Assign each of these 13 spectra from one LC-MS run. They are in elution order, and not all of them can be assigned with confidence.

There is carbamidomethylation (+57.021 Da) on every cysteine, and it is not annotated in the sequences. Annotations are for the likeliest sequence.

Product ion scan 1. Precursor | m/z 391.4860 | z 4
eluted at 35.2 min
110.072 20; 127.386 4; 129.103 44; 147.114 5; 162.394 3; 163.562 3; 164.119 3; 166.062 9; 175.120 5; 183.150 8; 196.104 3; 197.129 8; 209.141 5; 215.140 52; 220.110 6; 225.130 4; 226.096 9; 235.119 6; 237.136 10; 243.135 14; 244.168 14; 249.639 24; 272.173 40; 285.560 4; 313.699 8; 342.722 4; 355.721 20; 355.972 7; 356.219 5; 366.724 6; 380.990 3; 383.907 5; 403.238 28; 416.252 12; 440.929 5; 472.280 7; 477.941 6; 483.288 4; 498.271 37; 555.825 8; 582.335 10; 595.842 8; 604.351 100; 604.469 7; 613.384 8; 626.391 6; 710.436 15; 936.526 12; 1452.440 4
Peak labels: {"175.12": "y1", "272.17": "y2", "498.27": "y4", "249.64": "y4^2", "555.83": "y10^2", "604.35": "y11^2", "403.24": "y11^3", "440.93": "y12^3", "243.14": "b2", "356.22": "b3", "595.84": "y11-NH3^2", "215.14": "a2", "582.34": "internal PARVTG"}
Potential peptides:
1. IELPARVTGKPEPR (confidence 90%)
Matched intensity: 53% | Taxon: Pogona vitticeps | Order not shown by the fragments: I1-E2, A5-K10, P11-E12

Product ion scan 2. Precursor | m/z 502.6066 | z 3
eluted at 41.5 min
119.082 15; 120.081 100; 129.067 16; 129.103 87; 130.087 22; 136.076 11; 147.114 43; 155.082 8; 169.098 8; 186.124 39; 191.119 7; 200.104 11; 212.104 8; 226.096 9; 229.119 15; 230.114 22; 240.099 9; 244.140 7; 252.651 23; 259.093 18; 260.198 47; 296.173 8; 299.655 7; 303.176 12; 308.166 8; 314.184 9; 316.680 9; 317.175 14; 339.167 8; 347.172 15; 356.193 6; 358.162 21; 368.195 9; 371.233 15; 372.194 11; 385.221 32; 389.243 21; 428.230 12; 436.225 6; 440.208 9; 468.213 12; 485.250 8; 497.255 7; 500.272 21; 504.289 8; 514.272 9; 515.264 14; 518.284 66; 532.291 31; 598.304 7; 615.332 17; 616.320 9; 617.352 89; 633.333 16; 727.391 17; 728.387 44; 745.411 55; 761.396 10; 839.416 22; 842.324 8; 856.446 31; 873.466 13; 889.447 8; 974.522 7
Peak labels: {"147.11": "y1", "260.20": "y2", "389.24": "y3", "518.28": "y4", "617.35": "y5", "745.41": "y6", "873.47": "y7", "974.52": "y8", "186.12": "b2", "314.18": "b3", "385.22": "b4", "532.29": "b5", "633.33": "b6", "317.18": "b6^2", "761.40": "b7", "889.45": "b8", "129.10": "y1-H2O", "130.09": "y1-NH3", "371.23": "y3-H2O", "500.27": "y4-H2O", "728.39": "y6-NH3", "856.45": "y7-NH3", "428.23": "y7-H2O^2", "169.10": "b2-NH3", "296.17": "b3-H2O", "368.20": "b4-NH3", "515.26": "b5-NH3", "615.33": "b6-H2O", "308.17": "b6-H2O^2", "372.19": "b7-H2O^2", "436.23": "b8-H2O^2", "200.10": "internal QA", "212.10": "internal TQ-H2O", "229.12": "internal VE", "230.11": "internal TQ", "259.09": "internal EE", "347.17": "internal QAF", "356.19": "internal QQV", "358.16": "internal VEE", "120.08": "imm(F)"}
Potential peptides:
1. GKQAFTQQVEELK (confidence 99%)
Matched intensity: 80% | Order not shown by the fragments: G1-K2

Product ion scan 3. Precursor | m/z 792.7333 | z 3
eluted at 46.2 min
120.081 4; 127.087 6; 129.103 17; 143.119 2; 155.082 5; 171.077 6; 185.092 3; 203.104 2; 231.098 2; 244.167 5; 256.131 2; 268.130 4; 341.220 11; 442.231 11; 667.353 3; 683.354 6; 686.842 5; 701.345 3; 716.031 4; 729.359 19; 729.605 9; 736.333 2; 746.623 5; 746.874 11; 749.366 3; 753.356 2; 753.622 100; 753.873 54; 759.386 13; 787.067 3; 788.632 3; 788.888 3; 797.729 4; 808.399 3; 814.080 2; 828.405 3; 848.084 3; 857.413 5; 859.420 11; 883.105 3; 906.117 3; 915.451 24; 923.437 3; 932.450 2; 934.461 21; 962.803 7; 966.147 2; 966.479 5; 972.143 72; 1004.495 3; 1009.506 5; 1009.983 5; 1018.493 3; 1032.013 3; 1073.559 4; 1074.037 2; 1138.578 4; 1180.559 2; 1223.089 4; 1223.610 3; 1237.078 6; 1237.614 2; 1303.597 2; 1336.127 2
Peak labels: {"244.17": "y2", "341.22": "y3", "683.35": "y6", "1303.60": "y11", "1009.51": "y18^2", "1073.56": "y19^2", "231.10": "b2", "1018.49": "b18^2", "129.10": "y1-H2O", "828.41": "b8-H2O", "1009.98": "b18-NH3^2", "203.10": "a2", "787.07": "precursor-NH3^3", "120.08": "imm(F)"}
Potential peptides:
1. TEKGESLTVKEDQTFPMNPPK (confidence 90%)
Matched intensity: 13% | Taxon: Pogona vitticeps | Order not shown by the fragments: T1-E2, G4-K10, E11-F15, P16-N18, P20-K21

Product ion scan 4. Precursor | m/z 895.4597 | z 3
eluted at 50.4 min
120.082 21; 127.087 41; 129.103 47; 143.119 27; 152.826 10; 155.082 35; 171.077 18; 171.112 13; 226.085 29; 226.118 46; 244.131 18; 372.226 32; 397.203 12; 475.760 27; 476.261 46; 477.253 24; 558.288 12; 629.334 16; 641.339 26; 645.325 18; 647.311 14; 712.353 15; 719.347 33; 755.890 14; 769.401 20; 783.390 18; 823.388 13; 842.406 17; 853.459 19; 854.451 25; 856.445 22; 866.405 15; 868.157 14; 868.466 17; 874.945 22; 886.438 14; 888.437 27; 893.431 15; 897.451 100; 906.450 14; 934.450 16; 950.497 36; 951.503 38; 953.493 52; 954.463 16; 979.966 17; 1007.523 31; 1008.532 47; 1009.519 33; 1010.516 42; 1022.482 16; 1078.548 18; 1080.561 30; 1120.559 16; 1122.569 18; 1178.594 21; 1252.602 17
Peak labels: {"372.23": "y4", "853.46": "y10", "950.50": "y11", "475.76": "y11^2", "1007.52": "y12", "1078.55": "y13", "1009.52": "y23^2", "171.11": "b2", "1120.56": "b12", "129.10": "y1-H2O", "143.12": "a2", "120.08": "imm(F)", "951.50": "y11 iso1"}
Potential peptides:
1. GIPGERGEVGPAGPQGFAGPPGAAGQPGAK (confidence 90%)
Matched intensity: 25% | Taxon: Pogona vitticeps | Order not shown by the fragments: G1-I2, P3-G7, E8-A12, G13-F17, P21-Q26, P27-K30

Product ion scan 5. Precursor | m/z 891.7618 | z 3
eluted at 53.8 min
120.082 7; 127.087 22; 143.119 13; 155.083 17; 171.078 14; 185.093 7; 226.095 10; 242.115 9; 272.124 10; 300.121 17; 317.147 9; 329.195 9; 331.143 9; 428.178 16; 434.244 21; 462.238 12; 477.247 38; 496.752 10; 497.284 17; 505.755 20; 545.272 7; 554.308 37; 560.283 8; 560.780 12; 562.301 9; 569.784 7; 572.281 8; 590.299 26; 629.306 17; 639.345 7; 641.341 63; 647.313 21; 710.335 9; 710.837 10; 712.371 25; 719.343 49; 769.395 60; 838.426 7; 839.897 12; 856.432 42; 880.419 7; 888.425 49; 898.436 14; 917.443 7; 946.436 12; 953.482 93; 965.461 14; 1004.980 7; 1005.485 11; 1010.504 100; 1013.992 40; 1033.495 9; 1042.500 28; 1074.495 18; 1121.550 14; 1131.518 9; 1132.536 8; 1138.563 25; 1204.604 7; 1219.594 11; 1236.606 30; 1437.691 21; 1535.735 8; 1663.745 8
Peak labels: {"329.20": "y3", "497.28": "y5", "554.31": "y6", "641.34": "y7", "1437.69": "y16", "719.34": "y16^2", "839.90": "y19^2", "888.43": "y20^2", "965.46": "y22^2", "1013.99": "y23^2", "1042.50": "y24^2", "462.24": "b5", "590.30": "b6", "647.31": "b7", "1236.61": "b14", "710.34": "y16-H2O^2", "710.84": "y16-NH3^2", "1004.98": "y23-H2O^2", "1005.49": "y23-NH3^2", "1033.50": "y24-H2O^2", "331.14": "b4-H2O", "572.28": "b6-H2O", "629.31": "b7-H2O", "1219.59": "b14-NH3", "434.24": "a5", "562.30": "a6", "127.09": "internal GP-CO", "155.08": "internal GP", "185.09": "internal SP", "242.12": "internal PGS", "120.08": "imm(F)"}
Potential peptides:
1. GFSGLQGPPGPPGSPGEQGPSGSSGPAGPR (confidence 90%)
Matched intensity: 48% | Taxon: Anolis carolinensis | Order not shown by the fragments: G1-L5, P9-G10, P12-S14, P15-S23, P26-A27, G28-R30

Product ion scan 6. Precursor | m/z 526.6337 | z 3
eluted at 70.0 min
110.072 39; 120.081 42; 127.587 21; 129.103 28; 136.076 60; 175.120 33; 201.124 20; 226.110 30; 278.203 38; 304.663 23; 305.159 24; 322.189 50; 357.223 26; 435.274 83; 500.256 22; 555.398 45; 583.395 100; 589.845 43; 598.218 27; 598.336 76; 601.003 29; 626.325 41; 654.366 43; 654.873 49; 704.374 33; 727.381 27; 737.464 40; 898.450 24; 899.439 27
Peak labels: {"175.12": "y1", "322.19": "y2", "435.27": "y3", "598.34": "y4", "727.38": "y5", "898.45": "y7", "201.12": "b2", "357.22": "b3", "583.40": "b5", "737.46": "b7", "305.16": "y2-NH3", "555.40": "a5", "120.08": "imm(F)", "136.08": "imm(Y)"}
Potential peptides:
1. VTRLLPGNEYIFR (confidence 99%)
Matched intensity: 57% | Order not shown by the fragments: V1-T2

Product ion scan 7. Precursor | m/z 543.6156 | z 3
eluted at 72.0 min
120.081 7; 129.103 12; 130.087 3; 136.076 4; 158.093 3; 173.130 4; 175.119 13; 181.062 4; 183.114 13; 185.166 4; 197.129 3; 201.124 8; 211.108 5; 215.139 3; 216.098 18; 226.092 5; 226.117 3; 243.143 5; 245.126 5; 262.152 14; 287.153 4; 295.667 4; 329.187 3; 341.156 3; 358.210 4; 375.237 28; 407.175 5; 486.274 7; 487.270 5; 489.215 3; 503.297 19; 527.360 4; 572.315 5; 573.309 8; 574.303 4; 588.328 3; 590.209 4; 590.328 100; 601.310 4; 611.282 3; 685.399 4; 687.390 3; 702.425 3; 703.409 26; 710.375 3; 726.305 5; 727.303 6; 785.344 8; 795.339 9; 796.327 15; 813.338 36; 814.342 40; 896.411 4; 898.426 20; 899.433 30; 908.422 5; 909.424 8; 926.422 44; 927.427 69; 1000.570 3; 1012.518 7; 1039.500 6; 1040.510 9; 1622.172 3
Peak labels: {"175.12": "y1", "262.15": "y2", "375.24": "y3", "503.30": "y4", "590.33": "y5", "295.67": "y5^2", "703.41": "y6", "211.11": "b2", "611.28": "b5", "726.31": "b6", "813.34": "b7", "407.18": "b7^2", "926.42": "b8", "1039.50": "b9", "158.09": "y1-NH3", "245.13": "y2-NH3", "358.21": "y3-NH3", "486.27": "y4-NH3", "243.14": "y4-H2O^2", "572.32": "y5-H2O", "573.31": "y5-NH3", "287.15": "y5-NH3^2", "685.40": "y6-H2O", "795.34": "b7-H2O", "908.42": "b8-H2O", "183.11": "a2", "785.34": "a7", "898.43": "a8", "173.13": "internal SL-CO", "201.12": "internal SL", "216.10": "internal SQ"}
Potential peptides:
1. (pyro)-QVDERDSLISQLSR (confidence 99%)
Matched intensity: 61% | Taxon: Pogona vitticeps | Order not shown by the fragments: Q1-V2, D3-R5

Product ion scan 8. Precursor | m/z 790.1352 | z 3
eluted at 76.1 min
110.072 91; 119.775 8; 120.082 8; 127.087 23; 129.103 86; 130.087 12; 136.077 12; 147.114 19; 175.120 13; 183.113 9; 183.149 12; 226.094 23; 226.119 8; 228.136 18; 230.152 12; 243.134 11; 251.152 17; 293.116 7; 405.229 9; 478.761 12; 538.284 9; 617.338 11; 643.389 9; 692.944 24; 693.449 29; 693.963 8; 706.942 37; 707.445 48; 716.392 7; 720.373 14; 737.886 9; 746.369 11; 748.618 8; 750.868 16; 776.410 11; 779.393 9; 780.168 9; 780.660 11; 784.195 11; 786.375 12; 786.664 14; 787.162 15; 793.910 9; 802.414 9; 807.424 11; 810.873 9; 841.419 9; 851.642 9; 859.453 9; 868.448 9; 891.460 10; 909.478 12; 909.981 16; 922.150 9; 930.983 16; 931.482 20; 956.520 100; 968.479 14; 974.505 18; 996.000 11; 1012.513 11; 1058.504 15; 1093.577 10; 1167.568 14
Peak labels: {"175.12": "y1", "617.34": "y5", "746.37": "y6", "859.45": "y7", "956.52": "y8", "478.76": "y8^2", "1093.58": "y9", "228.14": "b2", "706.94": "b12^2", "538.28": "b5-NH3", "110.07": "imm(H)", "707.45": "b12^2 iso1"}
Potential peptides:
1. LNVDLRPLKILHPLENQTVR (confidence 90%)
Matched intensity: 34% | Taxon: Pogona vitticeps | Order not shown by the fragments: L1-N2, V3-L11, N16-V19

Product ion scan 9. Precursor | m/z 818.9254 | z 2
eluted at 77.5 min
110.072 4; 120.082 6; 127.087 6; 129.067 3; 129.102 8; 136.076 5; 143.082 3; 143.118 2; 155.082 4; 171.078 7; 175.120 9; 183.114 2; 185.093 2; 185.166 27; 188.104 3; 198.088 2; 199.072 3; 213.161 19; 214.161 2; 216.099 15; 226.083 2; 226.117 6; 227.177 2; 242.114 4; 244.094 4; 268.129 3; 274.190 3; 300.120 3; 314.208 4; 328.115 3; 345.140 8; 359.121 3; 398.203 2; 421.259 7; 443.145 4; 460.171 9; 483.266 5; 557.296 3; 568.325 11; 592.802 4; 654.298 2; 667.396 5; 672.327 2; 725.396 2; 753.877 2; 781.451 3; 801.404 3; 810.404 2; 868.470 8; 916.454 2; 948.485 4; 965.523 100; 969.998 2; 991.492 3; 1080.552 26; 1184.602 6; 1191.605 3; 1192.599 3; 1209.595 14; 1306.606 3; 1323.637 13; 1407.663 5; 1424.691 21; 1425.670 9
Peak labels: {"175.12": "y1", "274.19": "y2", "421.26": "y3", "568.33": "y4", "667.40": "y5", "868.47": "y7", "965.52": "y8", "483.27": "y8^2", "1080.55": "y9", "1209.60": "y10", "1323.64": "y11", "1424.69": "y12", "213.16": "b2", "314.21": "b3", "557.30": "b5", "672.33": "b6", "1306.61": "y11-NH3", "1407.66": "y12-NH3", "753.88": "y13-NH3^2", "185.17": "a2", "810.40": "precursor-NH3^2", "185.09": "internal PS", "188.10": "internal TN-CO", "198.09": "internal TN-H2O", "216.10": "internal TN", "226.08": "internal NE-H2O", "244.09": "internal NE", "300.12": "internal DPS", "345.14": "internal TNE", "359.12": "internal NED", "398.20": "internal PSNV", "460.17": "internal TNED", "120.08": "imm(F)"}
Potential peptides:
1. LVTNEDPSNVFFVR (confidence 99%)
Matched intensity: 75% | Taxon: Pogona vitticeps | Order not shown by the fragments: L1-V2, S8-N9

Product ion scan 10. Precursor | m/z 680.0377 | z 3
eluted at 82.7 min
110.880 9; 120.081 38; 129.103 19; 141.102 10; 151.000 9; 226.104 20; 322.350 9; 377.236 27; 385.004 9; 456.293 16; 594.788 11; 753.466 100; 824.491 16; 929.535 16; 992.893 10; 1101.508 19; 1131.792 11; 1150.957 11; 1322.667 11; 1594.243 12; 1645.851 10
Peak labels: {"456.29": "y4", "753.47": "y7", "377.24": "y7^2", "824.49": "y8", "1101.51": "b12", "120.08": "imm(F)"}
Potential peptides:
1. FSTPAPMPASGGLAPTVLAPR (confidence 60%)

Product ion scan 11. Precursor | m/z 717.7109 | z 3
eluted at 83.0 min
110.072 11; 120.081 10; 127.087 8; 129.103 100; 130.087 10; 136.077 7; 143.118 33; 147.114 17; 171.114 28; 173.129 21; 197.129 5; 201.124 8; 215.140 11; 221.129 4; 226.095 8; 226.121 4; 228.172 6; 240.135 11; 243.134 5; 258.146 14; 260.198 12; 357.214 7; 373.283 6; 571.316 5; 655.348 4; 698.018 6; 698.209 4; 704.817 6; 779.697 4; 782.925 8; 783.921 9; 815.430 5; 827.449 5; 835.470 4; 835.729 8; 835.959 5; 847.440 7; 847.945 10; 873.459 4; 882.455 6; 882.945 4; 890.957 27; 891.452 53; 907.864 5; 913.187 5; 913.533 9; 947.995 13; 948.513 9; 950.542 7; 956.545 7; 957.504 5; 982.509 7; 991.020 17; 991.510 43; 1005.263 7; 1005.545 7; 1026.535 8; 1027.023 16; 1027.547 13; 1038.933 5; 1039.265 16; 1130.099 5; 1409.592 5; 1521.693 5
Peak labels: {"147.11": "y1", "260.20": "y2", "373.28": "y3", "782.93": "y12^2", "847.44": "y13^2", "890.96": "y14^2", "991.02": "y16^2", "1026.54": "y17^2", "171.11": "b2", "258.15": "b3", "129.10": "y1-H2O", "130.09": "y1-NH3", "982.51": "y16-NH3^2", "240.14": "b3-H2O", "143.12": "a2", "136.08": "imm(Y)", "847.95": "y13^2 iso1", "891.45": "y14^2 iso1"}
Potential peptides:
1. VASLSEMENYRQELQILK (confidence 99%)
Matched intensity: 50% | Taxon: Pogona vitticeps | Order not shown by the fragments: M7-Q15

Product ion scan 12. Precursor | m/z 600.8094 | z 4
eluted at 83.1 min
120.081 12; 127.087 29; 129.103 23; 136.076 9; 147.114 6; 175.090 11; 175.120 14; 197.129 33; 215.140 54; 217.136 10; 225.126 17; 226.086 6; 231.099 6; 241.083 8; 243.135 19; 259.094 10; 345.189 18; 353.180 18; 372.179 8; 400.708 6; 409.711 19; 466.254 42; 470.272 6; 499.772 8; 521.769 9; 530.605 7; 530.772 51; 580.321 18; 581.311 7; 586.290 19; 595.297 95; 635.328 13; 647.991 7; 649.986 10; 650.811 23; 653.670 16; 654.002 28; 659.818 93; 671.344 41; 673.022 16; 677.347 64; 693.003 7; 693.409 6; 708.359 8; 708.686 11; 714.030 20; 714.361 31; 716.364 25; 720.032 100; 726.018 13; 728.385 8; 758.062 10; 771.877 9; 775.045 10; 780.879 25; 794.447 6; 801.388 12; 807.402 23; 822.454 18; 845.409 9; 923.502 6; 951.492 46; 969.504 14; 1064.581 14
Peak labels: {"175.12": "y1", "345.19": "y6^2", "409.71": "y7^2", "466.25": "y8^2", "530.77": "y9^2", "595.30": "y10^2", "659.82": "y11^2", "716.36": "y12^2", "780.88": "y13^2", "845.41": "y14^2", "653.67": "y16^3", "677.35": "y17^3", "720.03": "y18^3", "243.14": "b2", "969.50": "b8", "801.39": "y7-NH3", "400.71": "y7-H2O^2", "521.77": "y9-H2O^2", "586.29": "y10-H2O^2", "650.81": "y11-H2O^2", "771.88": "y13-H2O^2", "225.13": "b2-H2O", "353.18": "b3-H2O", "580.32": "b5-H2O", "581.31": "b5-NH3", "693.41": "b6-H2O", "822.45": "b7-H2O", "951.49": "b8-H2O", "1064.58": "b9-H2O", "215.14": "a2", "231.10": "internal EE-CO", "241.08": "internal EE-H2O", "259.09": "internal EE", "372.18": "internal IEE", "470.27": "internal ARIE", "654.00": "y16^3 iso1"}
Potential peptides:
1. ELQARIEELEEEIEAERASR (confidence 99%)
Matched intensity: 71% | Order not shown by the fragments: E1-L2, R5-I6, A15-S19

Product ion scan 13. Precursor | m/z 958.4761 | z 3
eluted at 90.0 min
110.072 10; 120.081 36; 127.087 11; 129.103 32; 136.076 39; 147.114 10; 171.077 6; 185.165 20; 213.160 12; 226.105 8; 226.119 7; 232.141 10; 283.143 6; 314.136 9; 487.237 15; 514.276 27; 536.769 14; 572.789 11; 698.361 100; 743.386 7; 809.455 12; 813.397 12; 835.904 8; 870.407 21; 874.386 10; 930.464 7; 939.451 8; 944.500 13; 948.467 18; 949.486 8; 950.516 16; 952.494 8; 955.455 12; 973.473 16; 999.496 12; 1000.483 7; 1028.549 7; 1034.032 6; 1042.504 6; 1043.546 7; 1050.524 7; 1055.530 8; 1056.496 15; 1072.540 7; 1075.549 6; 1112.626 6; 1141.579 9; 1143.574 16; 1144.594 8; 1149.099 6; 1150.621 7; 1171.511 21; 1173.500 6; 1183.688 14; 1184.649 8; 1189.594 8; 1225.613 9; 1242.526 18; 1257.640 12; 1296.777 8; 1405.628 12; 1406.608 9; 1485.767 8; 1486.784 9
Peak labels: {"232.14": "y2", "514.28": "y5", "698.36": "y7", "813.40": "y8", "870.41": "y9", "1171.51": "y12", "1242.53": "y13", "213.16": "b2", "835.90": "y17-H2O^2", "185.17": "a2", "283.14": "internal PGQ", "314.14": "internal PDT", "136.08": "imm(Y)"}
Potential peptides:
1. LVPDTPYSVNVVALYADGEGDPSPGQGR (confidence 90%)
Matched intensity: 36% | Taxon: Pogona vitticeps | Order not shown by the fragments: L1-V2, P3-Y15, D17-E19, P22-S23, P24-Q26, G27-R28

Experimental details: The study covers Anolis carolinensis and Pogona vitticeps. The sample: material: back skin. Enzyme: trypsin. Instrument and fragmentation method: Orbitrap Exploris 480, HCD.